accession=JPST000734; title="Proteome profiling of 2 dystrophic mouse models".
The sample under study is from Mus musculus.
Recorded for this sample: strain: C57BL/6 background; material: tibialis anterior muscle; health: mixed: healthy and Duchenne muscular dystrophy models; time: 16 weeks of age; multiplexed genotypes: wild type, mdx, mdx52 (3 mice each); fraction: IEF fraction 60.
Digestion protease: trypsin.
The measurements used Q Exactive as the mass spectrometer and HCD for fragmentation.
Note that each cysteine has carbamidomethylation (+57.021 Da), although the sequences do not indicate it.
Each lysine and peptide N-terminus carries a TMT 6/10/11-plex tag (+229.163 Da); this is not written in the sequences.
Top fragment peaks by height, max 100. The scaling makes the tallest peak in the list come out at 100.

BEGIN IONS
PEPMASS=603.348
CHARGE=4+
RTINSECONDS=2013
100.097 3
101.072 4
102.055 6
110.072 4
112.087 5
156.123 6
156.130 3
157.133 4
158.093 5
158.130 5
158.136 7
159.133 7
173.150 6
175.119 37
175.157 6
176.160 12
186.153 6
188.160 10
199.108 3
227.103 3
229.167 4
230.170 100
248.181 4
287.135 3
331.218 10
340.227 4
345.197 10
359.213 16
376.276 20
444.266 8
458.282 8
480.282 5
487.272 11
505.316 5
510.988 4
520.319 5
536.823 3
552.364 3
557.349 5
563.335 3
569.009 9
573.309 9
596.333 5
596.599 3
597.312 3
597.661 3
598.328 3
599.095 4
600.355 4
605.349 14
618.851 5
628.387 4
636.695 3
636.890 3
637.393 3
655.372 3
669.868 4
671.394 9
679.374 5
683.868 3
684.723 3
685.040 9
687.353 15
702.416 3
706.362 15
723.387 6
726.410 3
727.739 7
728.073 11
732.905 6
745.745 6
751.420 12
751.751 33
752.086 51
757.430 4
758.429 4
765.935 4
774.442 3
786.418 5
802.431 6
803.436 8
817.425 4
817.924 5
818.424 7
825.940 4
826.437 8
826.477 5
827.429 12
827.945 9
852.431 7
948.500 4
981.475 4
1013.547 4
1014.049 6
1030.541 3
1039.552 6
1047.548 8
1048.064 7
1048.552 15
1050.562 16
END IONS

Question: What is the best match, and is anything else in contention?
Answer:
1) EQDKLKEEW(diox)EK	90%

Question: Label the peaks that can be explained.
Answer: 376.276 y1+, 505.316 y2+, 723.387 y3+, 852.431 y4+, 981.475 y5+, 669.868 y6++, 726.410 y7++, 684.723 y10+++, 359.213 b1+, 487.272 b2+, 480.282 b4++, 536.823 b5++, 520.319 b7+++, 563.335 b8+++, 706.362 y3-NH3+, 331.218 a1+, 599.095 p-NH3++++, 101.072 immonium Q, 102.055 immonium E, 230.170 tag ion

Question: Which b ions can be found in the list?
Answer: b1, b2, b4, b5, b7 and b8.

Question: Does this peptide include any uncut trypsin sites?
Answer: 2; cleavage was missed after K4 and K6.